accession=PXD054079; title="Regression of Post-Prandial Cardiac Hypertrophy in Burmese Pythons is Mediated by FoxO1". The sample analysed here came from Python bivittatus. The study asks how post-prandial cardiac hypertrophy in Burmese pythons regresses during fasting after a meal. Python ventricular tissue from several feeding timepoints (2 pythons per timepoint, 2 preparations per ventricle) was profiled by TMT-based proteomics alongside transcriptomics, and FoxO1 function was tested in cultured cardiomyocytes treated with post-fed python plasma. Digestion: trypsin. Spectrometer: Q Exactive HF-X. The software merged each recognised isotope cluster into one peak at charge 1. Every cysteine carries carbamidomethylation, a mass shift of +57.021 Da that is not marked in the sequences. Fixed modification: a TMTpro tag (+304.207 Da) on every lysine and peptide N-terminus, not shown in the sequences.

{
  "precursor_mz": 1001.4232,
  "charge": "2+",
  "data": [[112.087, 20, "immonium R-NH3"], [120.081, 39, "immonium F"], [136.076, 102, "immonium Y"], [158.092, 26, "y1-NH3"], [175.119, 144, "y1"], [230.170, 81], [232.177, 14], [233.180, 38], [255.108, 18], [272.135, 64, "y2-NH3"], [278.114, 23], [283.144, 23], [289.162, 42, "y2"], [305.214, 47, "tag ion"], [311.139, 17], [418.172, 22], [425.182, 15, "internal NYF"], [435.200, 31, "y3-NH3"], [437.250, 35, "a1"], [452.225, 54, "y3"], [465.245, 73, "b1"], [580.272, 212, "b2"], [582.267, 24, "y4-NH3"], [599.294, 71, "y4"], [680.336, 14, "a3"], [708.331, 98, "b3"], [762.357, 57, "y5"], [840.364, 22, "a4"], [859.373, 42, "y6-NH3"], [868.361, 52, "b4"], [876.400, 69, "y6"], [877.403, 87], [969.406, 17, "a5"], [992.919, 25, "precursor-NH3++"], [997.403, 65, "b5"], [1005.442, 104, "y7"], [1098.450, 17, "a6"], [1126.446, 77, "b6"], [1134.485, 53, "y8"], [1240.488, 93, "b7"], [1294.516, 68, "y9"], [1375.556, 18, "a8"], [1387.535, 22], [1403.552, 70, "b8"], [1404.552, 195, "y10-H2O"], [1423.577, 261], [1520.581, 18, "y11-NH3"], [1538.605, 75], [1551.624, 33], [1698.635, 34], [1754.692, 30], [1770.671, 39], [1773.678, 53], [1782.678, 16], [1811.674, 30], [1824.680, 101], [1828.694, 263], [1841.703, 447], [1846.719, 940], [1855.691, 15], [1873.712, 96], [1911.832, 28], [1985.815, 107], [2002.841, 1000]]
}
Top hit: CDQCEENYFYNR - 99%
PTMs: only the fixed ones
Molecular formula: C78[13C]7H121N21[15N]2O29S2
Calculated monoisotopic mass: 2000.8318 Da
Error: +0.0 ppm
Source protein: Laminin subunit gamma-1 (LAMC1, A0A9F2N4C2)
Organism: Python bivittatus
Neutral mass: 2000.832 Da
Stretches of unproven order: none